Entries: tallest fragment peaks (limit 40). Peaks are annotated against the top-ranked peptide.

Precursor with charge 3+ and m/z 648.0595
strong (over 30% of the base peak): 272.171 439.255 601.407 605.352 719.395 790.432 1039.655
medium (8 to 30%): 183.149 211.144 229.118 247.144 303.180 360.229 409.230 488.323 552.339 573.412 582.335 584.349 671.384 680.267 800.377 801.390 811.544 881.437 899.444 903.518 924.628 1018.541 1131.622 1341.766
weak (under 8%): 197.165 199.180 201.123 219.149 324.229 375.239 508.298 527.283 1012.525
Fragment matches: 272.171: y2 +PR; 409.230: y3 +H; 508.298: y4 +V; 605.352: y5 +P; 303.180: y5²⁺; 719.395: y6 +N; 790.432: y7 +A; 903.518: y8 +L; 1018.541: y9 +D; 1131.622: y10 +L; 1341.766: y12 +PL; 671.384: y12²⁺; 375.239: b3 +KFV; 488.323: b4 +L; 601.407: b5 +I; 811.544: b7 +PL; 924.628: b8 +L; 1039.655: b9 +D; 573.412: a5; 183.149: internal IP-CO; 201.123: internal LD-CO; 211.144: internal IP; 219.149: internal FV-CO; 229.118: internal LD; 247.144: internal FV; 324.229: internal LIP; 360.229: internal FVL; 439.255: internal PLLD; 552.339: internal PLLDL
Top candidate: KFVLIPLLDLANPVHPR (secure)
Modified residues: none
Chemical formula: C93H152N24O21
Mass error: +0.1 ppm
Cleavages seen: 12 of 16
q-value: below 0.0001
Protein: 2-amino-4-hydroxy-6-hydroxymethyldihydropteridine pyrophosphokinase (folK, Q8KB53)
Location: 125-141

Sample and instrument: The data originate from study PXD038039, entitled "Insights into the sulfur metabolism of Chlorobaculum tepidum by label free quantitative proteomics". Source organism: Chlorobaculum tepidum TLS. Sample details: material: whole cell lysate; time: 20 hours post incubation. The peptides come from proteins digested with trypsin. Frag. method: HCD.